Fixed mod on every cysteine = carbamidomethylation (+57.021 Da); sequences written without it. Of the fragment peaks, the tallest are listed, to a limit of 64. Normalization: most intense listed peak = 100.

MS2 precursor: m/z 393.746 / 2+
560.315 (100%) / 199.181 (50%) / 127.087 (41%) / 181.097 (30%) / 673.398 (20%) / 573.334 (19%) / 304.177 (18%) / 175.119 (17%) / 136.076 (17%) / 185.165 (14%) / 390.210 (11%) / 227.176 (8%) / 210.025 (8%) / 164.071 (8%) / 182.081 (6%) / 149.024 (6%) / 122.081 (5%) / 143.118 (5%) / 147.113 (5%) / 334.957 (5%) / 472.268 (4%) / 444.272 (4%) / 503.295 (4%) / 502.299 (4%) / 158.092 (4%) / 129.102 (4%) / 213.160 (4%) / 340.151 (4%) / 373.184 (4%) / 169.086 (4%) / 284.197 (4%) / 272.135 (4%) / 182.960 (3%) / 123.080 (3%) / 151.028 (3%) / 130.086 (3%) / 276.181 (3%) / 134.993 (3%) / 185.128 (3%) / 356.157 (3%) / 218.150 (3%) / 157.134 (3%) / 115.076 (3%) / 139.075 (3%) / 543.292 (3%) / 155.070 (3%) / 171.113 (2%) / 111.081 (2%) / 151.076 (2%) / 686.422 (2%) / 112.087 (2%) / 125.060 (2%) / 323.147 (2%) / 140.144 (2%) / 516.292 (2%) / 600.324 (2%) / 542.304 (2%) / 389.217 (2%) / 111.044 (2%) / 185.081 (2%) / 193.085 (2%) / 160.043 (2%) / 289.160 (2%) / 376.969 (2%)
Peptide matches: {"LLGITNR": "confident"}
Elemental formula: C34H63N11O10; Calculated monoisotopic mass: 785.4759 Da; Cleavages seen: 6 of 6; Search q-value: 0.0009; Protein match: Glutamine--fructose-6-phosphate aminotransferase [isomerizing] (glmS, Q31QV3); Precursor neutral mass: 785.477 Da; Residues whose order the peaks leave open: none
Annotation: immonium R-NH3 112.087, internal LG-CO 143.118, y1-NH3 158.092, internal LG 171.113, y1 175.119, a2 199.181, b2 227.176, y2-NH3 272.135, b3 284.197, y2 289.160, y3-NH3 373.184, y3 390.210, y4 503.295, y5-H2O 542.304, y5-NH3 543.292, y5 560.315, y6 673.398

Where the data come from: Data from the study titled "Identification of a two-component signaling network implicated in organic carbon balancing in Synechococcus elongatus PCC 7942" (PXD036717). Sample from Synechococcus elongatus PCC 7942 = FACHB-805. Experimental condition: strain: PCC 7942; material: cells; genotype: sucrose export strain (CscB-SPS); extract: streptavidin-enriched biotinylated proteins; comparison: ManS-APEX2 bait versus parent strain without fusion. Proteolytic enzyme: trypsin. Spectra from Q Exactive. Note that fragments of known charge are reported as if singly charged.